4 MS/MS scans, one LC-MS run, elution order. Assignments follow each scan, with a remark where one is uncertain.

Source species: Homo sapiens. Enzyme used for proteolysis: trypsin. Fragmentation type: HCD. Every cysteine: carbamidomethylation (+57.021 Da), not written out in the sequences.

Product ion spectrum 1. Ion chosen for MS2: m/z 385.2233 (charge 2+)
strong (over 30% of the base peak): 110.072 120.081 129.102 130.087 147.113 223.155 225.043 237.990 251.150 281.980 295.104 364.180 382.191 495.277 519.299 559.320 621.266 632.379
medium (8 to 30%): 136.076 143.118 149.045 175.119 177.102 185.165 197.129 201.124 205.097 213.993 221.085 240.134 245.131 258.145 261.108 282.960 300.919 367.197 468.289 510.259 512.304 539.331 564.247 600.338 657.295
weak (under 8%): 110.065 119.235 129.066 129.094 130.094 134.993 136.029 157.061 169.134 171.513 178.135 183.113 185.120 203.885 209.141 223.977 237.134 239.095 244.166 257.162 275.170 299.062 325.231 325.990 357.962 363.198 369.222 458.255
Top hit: HILMQK - moderate, 80%
Fragment assignments: 110.072 (Imm-H), 129.102 (y1-H2O), 130.087 (y1-NH3), 147.113 (y1), 223.155 (a2), 251.150 (b2), 257.162 (y2-H2O), 258.145 (y2-NH3), 275.170 (y2), 495.277 (b4), 519.299 (y4), 632.379 (y5)

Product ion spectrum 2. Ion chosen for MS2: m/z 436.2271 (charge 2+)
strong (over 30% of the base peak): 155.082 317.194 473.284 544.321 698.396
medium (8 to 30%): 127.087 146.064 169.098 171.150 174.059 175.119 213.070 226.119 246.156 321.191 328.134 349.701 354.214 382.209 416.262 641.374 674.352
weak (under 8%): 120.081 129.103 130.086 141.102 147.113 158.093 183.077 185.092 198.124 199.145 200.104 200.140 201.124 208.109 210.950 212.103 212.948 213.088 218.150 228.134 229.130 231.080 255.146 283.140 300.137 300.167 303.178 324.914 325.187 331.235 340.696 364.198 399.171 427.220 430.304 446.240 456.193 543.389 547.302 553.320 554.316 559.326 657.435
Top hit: (ac)-MGPAGVAAR - very strong, 99%
PTMs: acetylation on the N-terminus | Bond coverage: 8 of 8
Fragment assignments: 127.087 (int. GP-CO), 141.102 (int. PA-CO), 146.064 (a1), 155.082 (int. GP), 158.093 (y1-NH3), 169.098 (int. PA), 174.059 (b1), 175.119 (y1), 213.070 (b2-H2O), 226.119 (int. GPA), 228.134 (int. AGV), 229.130 (y2-NH3), 231.080 (b2), 246.156 (y2), 283.140 (int. GPAG), 300.137 (a3), 300.167 (y3-NH3), 317.194 (y3), 321.191 (y7 2+), 325.187 (int. PAGV), 328.134 (b3), 349.701 (y8 2+), 399.171 (b4), 416.262 (y4), 427.220 (p-H2O 2+), 456.193 (b5), 473.284 (y5), 544.321 (y6), 641.374 (y7), 698.396 (y8)

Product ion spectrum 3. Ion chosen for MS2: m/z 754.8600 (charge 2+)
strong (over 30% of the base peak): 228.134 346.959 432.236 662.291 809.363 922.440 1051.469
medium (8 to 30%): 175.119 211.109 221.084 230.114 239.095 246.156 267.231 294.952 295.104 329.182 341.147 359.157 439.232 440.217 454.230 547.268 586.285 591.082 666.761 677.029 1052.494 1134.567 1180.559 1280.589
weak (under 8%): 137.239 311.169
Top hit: LNTQEIFDDWAR with an M+1 precursor - strong, 90%
PTMs: none | Bond coverage: 9 of 11
Fragment assignments: 175.119 (y1), 211.109 (b2-NH3), 228.134 (b2), 230.114 (int. TQ), 246.156 (y2), 311.169 (b3-H2O), 329.182 (b3), 341.147 (int. TQE-H2O), 359.157 (int. TQE), 432.236 (y3), 439.232 (b4-H2O), 440.217 (b4-NH3), 547.268 (y4), 586.285 (b5), 662.291 (y5), 809.363 (y6), 922.440 (y7), 1280.589 (y10)

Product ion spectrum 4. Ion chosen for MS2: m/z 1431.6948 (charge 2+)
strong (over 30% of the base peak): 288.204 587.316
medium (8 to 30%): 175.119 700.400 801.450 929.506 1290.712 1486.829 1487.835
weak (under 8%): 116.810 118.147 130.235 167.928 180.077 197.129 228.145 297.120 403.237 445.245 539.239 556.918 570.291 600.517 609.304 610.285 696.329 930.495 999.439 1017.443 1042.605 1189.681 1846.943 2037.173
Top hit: ELAQNASSDTPM(ox)DPVTFIQTLPSDLR - strong, 90%
PTMs: oxidation on M12 | Bond coverage: 9 of 25
Fragment assignments: 175.119 (y1), 197.129 (int. PV), 288.204 (y2), 445.245 (int. PVTF), 570.291 (y5-NH3), 587.316 (y5), 609.304 (b6-H2O), 610.285 (b6-NH3), 696.329 (b7-H2O), 700.400 (y6), 801.450 (y7), 929.506 (y8), 999.439 (b10-H2O), 1017.443 (b10), 1290.712 (y11), 1486.829 (y13), 1487.835 (y13 M+1)